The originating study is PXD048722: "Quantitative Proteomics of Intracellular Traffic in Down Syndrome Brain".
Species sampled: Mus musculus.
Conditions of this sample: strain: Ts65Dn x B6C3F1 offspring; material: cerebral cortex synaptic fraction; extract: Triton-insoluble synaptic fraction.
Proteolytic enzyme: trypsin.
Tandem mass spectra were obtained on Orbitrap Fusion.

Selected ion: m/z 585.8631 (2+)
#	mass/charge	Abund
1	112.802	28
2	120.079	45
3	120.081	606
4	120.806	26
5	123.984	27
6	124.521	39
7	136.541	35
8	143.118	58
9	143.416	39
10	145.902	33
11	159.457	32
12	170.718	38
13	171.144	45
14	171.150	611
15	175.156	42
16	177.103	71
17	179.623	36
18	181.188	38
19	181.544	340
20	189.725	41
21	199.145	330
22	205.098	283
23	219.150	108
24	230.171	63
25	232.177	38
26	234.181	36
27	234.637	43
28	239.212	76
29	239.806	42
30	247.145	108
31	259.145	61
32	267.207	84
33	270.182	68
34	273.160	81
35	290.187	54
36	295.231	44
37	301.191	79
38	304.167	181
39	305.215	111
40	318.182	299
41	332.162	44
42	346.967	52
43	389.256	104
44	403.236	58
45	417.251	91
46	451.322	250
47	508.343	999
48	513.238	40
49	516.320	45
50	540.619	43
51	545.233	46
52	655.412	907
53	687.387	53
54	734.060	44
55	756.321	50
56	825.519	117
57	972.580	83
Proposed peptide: VVFGLFGK[TMTpro], high
Mods: a TMTpro tag on K8
Chemical formula: C52[13C]7H92N10[15N]2O12
Calculated monoisotopic mass: 1169.7133 Da
Mass error: -1.4 ppm
Matched intensity: 71%
Species: Mus musculus
Residues whose order the peaks leave open: none
Labelled peaks:
| m/z | ion |
|---|---|
| 508.34 | y_2 |
| 655.41 | y_3 |
| 171.15 | a_2 |
| 120.08 | imm F |
| 199.15 | b_2 |
| 318.18 | FGL internal |
| 205.10 | FG internal |
| 451.32 | y_1 |
| 304.17 | VFG internal |
| 825.52 | y_5 |
| 305.22 | whole tag |
| 219.15 | VF-CO internal |
| 247.15 | VF internal |
| 417.25 | VFGL internal |
| 972.58 | y_6 |
| 177.10 | FG-CO internal |
| 403.24 | b_4 |
| 516.32 | b_5 |